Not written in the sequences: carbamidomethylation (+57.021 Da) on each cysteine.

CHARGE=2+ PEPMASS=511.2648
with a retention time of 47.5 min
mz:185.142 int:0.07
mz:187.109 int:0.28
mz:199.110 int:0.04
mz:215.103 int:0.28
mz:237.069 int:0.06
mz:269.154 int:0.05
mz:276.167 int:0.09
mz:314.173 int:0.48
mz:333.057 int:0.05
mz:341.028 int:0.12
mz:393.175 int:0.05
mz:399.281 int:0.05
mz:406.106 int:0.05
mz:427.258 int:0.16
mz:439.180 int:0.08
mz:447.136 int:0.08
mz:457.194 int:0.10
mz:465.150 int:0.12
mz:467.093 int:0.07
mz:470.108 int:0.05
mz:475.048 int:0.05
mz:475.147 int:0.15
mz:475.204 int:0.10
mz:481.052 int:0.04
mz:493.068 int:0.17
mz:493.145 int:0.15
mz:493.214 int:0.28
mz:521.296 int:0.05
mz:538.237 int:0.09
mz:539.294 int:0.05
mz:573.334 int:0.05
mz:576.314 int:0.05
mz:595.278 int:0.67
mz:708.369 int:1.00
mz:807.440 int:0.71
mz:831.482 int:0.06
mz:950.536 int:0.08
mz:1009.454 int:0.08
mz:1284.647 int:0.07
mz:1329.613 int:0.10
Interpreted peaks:
187.109,a2
215.103,b2
276.167,y2
314.173,b3
427.258,b4
595.278,y5
708.369,y6
807.440,y7
Putative peptide: DVVLGFDTR
Posterior probability: 90%
Mods: none | Chemical formula: C45H72N12O15 | Monoisotopic mass: 1020.5240 Da | Mass error: -8.8 ppm | Matched intensity: 58% | Cleavages seen: 4 of 8 | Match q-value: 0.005 | Observed mass: 1020.515 Da | Peptide ends: one end was not made by the enzyme

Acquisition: Sampled organism(s): Gossypium hirsutum. The study developed an alkaline extraction with an acidified ethanol gossypol-removal step to make a cottonseed meal protein isolate fit for human food. Label-free shotgun proteomics compared the isolate before and after gossypol removal, with three biological replicates each. Digestibility fractions from an in vitro pepsin and trypsin/chymotrypsin assay were also profiled. Alkaline protein extraction and acid precipitation, then 0.34 M phosphoric acid in 95% ethanol gossypol removal. Filter-based trypsin digestion. Nano-LC C18, 75 min gradient, TripleTOF 6600 data-dependent acquisition, top 30 precursors. Sample details: material: cottonseed meal protein isolate; treatment: gossypol removal (phosphoric acid in ethanol). enzyme=trypsin. Instrument used: TripleTOF 6600.